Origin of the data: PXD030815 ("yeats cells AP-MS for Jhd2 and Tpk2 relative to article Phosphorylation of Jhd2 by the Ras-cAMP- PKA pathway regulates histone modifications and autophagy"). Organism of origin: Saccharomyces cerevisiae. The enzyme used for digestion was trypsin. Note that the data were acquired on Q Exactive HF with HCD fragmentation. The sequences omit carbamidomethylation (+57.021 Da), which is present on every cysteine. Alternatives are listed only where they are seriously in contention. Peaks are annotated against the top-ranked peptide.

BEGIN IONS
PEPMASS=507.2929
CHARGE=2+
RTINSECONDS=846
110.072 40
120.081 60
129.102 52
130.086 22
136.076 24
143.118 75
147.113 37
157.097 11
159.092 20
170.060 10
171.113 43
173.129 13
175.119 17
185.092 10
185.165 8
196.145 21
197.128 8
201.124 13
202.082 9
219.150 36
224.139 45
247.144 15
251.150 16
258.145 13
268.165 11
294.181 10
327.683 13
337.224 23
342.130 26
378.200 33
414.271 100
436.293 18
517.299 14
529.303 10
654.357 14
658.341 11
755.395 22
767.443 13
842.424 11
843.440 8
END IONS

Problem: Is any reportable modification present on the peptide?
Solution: None to report.

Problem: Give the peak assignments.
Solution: 147.113 = y1 | 517.299 = y4 | 654.357 = y5 | 327.683 = y5^2 | 767.443 = y6 | 247.144 = b2 | 129.102 = y1-18 | 130.086 = y1-17 | 258.145 = y2-18 | 219.150 = a2 | 110.072 = imm. H | 120.081 = imm. F

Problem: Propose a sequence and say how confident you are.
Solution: FVIHIQEK - 0.98